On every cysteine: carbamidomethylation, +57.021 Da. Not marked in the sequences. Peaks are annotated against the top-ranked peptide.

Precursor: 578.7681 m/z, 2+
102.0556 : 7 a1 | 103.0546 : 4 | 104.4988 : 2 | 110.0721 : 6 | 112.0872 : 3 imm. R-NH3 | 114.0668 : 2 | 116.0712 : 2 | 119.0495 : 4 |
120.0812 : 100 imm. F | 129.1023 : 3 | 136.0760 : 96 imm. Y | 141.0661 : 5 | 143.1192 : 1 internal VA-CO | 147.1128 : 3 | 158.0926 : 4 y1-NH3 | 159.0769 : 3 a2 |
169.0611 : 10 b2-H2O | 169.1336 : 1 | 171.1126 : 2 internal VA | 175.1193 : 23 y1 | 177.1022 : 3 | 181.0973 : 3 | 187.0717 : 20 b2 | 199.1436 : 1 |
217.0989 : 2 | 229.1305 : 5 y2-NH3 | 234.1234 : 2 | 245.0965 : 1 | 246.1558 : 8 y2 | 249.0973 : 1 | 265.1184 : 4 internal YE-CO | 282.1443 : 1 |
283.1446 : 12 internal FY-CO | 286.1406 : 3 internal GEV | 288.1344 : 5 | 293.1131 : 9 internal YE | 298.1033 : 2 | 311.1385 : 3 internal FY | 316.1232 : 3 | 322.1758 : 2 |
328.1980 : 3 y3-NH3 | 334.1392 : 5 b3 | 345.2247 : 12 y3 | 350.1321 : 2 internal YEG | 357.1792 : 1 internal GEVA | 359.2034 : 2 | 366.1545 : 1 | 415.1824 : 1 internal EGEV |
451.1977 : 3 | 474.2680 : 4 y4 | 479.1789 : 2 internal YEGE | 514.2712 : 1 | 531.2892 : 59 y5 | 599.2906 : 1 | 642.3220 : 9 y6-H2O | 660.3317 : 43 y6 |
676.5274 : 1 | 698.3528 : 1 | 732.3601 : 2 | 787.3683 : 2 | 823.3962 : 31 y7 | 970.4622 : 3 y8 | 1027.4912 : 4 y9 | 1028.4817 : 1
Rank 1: EGFYEGEVAR, 0.99
Elemental formula: C51H73N13O18
Monoisotopic mass: 1155.5197 Da
Precursor error: +1.7 ppm
Matched intensity: 87%
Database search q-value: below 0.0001
Protein match: Glutathione hydrolase proenzyme (ggt_1, A0ABR4RG73)
Protein's organism: Bordetella bronchiseptica
Stretches of unproven order: none

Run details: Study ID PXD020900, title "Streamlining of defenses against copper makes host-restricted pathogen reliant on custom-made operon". Taxonomy: Bordetella bronchiseptica. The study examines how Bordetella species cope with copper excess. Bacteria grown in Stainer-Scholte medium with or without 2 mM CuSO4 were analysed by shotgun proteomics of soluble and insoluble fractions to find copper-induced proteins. Experimental condition: material: cells; medium: Stainer-Scholte medium. The digest was prepared with trypsin. Measured on Q Exactive.